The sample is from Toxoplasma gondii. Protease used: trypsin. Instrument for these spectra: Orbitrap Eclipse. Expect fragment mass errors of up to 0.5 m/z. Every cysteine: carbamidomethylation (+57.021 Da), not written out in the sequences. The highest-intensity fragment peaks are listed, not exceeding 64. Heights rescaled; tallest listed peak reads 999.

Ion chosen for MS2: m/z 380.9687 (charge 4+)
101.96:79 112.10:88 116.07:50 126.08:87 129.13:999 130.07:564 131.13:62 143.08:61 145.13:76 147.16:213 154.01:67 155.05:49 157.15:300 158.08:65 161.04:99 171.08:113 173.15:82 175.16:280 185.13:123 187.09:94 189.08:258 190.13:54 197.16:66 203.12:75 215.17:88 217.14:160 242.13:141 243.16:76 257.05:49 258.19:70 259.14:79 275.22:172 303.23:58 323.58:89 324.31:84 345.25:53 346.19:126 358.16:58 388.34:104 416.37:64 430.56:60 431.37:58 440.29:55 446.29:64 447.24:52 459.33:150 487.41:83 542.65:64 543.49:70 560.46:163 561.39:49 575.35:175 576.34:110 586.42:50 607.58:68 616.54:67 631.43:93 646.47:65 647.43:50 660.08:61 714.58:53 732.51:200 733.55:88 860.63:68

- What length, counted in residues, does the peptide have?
  14 residues in total.

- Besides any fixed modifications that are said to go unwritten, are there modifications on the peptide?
  Modifications to report: none.

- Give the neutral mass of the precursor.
  Applying (m/z − 1.00728) × 4 yields 1519.846 Da.

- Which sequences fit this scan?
  TTSEELKTATALKK
Confidence: confident, 99%

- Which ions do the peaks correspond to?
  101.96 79 ?
112.10 88 ?
116.07 50 ?
126.08 87 ?
129.13 999 y1-H2O
130.07 564 ?
131.13 62 ?
143.08 61 ?
145.13 76 ?
147.16 213 y1
154.01 67 ?
155.05 49 ?
157.15 300 ?
158.08 65 ?
161.04 99 ?
171.08 113 ?
173.15 82 ?
175.16 280 a2
185.13 123 b2-H2O
187.09 94 ?
189.08 258 ?
190.13 54 ?
197.16 66 ?
203.12 75 b2
215.17 88 ?
217.14 160 ?
242.13 141 ?
243.16 76 ?
257.05 49 ?
258.19 70 y2-NH3
259.14 79 ?
275.22 172 y2
303.23 58 ?
323.58 89 ?
324.31 84 ?
345.25 53 ?
346.19 126 ?
358.16 58 ?
388.34 104 y3
416.37 64 ?
430.56 60 ?
431.37 58 ?
440.29 55 ?
446.29 64 ?
447.24 52 ?
459.33 150 y4
487.41 83 y9^2+
542.65 64 ?
543.49 70 ?
560.46 163 y5
561.39 49 y5 M+1
575.35 175 ?
576.34 110 ?
586.42 50 ?
607.58 68 ?
616.54 67 y11^2+
631.43 93 y6
646.47 65 ?
647.43 50 ?
660.08 61 y12^2+
714.58 53 ?
732.51 200 y7
733.55 88 y7 M+1
860.63 68 y8

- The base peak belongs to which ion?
  m/z 129.13, ion y1-H2O, the last residue (K), charge 1+ after loss of water.